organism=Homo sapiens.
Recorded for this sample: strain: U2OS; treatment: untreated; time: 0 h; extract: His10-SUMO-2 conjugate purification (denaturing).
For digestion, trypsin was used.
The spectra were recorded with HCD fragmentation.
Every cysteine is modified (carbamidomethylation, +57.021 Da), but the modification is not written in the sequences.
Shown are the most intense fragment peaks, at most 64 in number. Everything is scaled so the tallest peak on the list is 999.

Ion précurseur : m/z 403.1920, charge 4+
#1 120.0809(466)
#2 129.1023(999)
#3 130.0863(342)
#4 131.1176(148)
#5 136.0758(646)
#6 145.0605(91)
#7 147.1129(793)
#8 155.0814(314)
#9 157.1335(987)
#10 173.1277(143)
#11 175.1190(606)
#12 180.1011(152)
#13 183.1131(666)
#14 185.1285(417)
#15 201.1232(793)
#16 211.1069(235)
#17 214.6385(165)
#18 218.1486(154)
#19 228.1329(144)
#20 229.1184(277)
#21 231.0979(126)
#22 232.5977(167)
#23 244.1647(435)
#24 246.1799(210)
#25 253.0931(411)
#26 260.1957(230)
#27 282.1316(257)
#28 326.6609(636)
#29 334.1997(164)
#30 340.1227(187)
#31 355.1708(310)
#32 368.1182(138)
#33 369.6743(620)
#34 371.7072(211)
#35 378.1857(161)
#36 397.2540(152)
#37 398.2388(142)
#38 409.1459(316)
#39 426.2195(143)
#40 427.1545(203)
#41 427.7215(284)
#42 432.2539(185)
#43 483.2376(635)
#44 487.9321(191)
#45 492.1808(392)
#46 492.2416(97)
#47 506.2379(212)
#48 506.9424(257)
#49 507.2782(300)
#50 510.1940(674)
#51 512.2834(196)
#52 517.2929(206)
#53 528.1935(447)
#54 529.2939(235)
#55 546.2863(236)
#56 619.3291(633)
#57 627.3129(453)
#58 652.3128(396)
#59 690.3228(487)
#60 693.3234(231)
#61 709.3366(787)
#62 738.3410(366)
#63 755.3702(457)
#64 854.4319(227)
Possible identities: {"HDSSTVEVQDDHIK": "very high, 99%"}
Formula: C66H104N20O27
Monoisotopic mass: 1608.7380 Da
Backbone bonds with an ion: 11 of 13
Taxon: Homo sapiens
Precursor neutral mass: 1608.739 Da
Peak identities: y1-H2O+ = 129.1023, y1-NH3+ = 130.0863, y1+ = 147.1129, b2+ = 253.0931, y2+ = 260.1957, b3+ = 340.1227, int. DDH = 368.1182, y6-NH3++ = 369.6743, y6++ = 378.1857, y3+ = 397.2540, b4-H2O+ = 409.1459, b4+ = 427.1545, y7++ = 427.7215, y8-H2O++ = 483.2376, y8++ = 492.2416, b5-H2O+ = 510.1940, y4+ = 512.2834, y5+ = 627.3129, y6-NH3+ = 738.3410, y6+ = 755.3702, y7+ = 854.4319